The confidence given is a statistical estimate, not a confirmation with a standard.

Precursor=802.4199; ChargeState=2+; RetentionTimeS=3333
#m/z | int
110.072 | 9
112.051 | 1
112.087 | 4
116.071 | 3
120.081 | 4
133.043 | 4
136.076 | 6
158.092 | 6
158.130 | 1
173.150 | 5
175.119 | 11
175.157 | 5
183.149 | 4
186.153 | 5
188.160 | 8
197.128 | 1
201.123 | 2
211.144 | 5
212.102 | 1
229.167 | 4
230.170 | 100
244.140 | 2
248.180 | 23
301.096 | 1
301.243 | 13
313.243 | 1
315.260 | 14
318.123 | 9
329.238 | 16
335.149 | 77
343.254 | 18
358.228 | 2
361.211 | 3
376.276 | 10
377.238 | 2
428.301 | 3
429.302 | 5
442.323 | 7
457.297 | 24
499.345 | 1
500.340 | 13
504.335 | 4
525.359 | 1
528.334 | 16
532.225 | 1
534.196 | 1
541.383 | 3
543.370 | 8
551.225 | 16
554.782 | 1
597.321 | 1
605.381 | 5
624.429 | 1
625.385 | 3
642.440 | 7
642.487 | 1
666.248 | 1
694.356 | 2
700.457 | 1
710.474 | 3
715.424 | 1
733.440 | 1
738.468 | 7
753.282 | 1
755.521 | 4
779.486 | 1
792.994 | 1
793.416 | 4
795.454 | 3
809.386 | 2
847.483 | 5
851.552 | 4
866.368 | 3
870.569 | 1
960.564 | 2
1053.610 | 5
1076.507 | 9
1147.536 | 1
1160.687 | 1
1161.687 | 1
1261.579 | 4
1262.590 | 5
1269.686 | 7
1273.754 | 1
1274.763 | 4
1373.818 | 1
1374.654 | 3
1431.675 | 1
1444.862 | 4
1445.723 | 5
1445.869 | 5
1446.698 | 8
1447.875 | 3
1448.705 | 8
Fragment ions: y(1) +R = 175.119, y(2) +C[Carbamidomethyl] = 335.149, y(4) +TD = 551.225, y(5) +D = 666.248, y(6) +S = 753.282, y(7) +L = 866.368, y(9) +PI = 1076.507, y(10) +A = 1147.536, y(11) +N = 1261.579, b(1) +[TMT6plex]-L = 343.254, b(2) +N = 457.297, b(3) +A = 528.334, b(4) +P = 625.385, b(5) +I = 738.468, b(6) +L = 851.552, b(8) +SD = 1053.610, b(10) +TD = 1269.686, y(1)-NH3 = 158.092, y(2)-NH3 = 318.123, y(4)-NH3 = 534.196, a(1) = 315.260, a(2) = 429.302, a(3) = 500.340, a(5) = 710.474, p-H2O²⁺ = 793.416, int. PI-CO = 183.149, int. LS = 201.123, int. PI = 211.144, imm. R-NH3 = 112.087, imm. C(cam) = 133.043, whole tag = 230.170, y(11) M+1 = 1262.590
Candidate sequences:
- [TMT6plex]-LNAPILSDTDC[Carbamidomethyl]R, near certain
Modifications: a TMT 6/10/11-plex tag on the N-terminus and carbamidomethylation on C11
Chemical formula: C64[13C]4H115N18[15N]O23S
Theoretical neutral mass: 1602.8238 Da
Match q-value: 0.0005
Precursor neutral mass: 1602.825 Da
Termini: one end was not made by the enzyme
Stretches of unproven order: T9-D10

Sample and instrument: Source species: Oreochromis niloticus niloticus. Recorded for this sample: fraction: 10. Protein digestion was performed with trypsin. Acquisition details: instrument Q Exactive, fragmentation HCD.